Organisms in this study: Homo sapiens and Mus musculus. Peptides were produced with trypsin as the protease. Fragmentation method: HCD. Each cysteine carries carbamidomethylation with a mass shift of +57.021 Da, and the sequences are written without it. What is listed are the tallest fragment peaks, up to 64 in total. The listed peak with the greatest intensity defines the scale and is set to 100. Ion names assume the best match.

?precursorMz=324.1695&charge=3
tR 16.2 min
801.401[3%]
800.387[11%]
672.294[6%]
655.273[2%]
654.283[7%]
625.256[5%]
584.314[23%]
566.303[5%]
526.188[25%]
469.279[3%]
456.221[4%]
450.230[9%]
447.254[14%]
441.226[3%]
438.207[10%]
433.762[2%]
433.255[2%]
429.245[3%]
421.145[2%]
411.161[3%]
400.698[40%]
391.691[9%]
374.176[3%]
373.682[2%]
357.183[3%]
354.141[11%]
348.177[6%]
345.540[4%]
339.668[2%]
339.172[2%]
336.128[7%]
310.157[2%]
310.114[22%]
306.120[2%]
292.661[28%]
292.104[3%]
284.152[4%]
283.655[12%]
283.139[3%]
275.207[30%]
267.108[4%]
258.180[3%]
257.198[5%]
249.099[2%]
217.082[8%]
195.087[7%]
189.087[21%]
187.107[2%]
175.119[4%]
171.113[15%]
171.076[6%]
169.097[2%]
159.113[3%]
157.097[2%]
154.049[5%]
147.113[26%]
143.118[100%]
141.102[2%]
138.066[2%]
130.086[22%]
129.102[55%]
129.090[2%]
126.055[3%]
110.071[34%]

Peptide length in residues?
Number of residues: 9.

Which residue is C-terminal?
Lysine, i.e. K.

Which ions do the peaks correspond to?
{"147.11": "y_1", "275.21": "y_2", "447.25": "y_4", "584.31": "y_5", "292.66": "y_5^2", "357.18": "y_6^2", "800.39": "y_7", "400.70": "y_7^2", "450.23": "y_8^2", "171.11": "b_2", "129.10": "y_1-18", "130.09": "y_1-17", "257.20": "y_2-18", "258.18": "y_2-17", "187.11": "y_3-17^2", "429.25": "y_4-18", "566.30": "y_5-18", "283.66": "y_5-18^2", "348.18": "y_6-18^2", "391.69": "y_7-18^2", "441.23": "y_8-18^2", "143.12": "a_2", "189.09": "internal SE-28", "195.09": "internal HG", "217.08": "internal SE", "249.10": "internal EH-18", "267.11": "internal EH", "310.11": "internal HGD", "336.13": "internal SEH-18", "354.14": "internal SEH", "411.16": "internal SEHG", "438.21": "internal HGDK", "110.07": "imm. H"}

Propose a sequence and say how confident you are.
1. AVSEHGDKK [99%]

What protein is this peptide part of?
Sodium/potassium-transporting ATPase subunit alpha-1 (Atp1a1, Q8VDN2, Mus musculus), residues 14 to 22.

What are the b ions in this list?
b2.

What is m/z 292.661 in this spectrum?
The ion observed at m/z 292.661 is y_5^2. It represents the last 5 residues (HGDKK), charge 2+.